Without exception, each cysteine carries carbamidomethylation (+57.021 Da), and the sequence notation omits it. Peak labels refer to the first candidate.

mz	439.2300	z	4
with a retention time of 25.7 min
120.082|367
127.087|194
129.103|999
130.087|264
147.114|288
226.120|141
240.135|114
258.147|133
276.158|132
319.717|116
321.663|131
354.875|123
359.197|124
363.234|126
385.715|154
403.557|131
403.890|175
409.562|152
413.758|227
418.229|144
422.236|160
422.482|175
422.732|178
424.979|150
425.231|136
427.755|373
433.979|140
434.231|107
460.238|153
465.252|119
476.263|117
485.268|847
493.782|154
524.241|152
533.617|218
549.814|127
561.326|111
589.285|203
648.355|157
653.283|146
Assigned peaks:
y1	147.114
y2	276.158
y1-H2O	129.103
y1-NH3	130.087
y2-H2O	258.147
Proposed peptides:
1) LTELAEELQ(+0.98)HEAIEK - about even, 45%
2) LTELAEELQHEAIEK at M+1 - less likely, 10%
Either deamidation, or the instrument picked a heavier isotope.
Neutral mass: 1752.891 Da

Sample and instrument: The sample analysed here came from Homo sapiens. Ion dissociation was performed by HCD.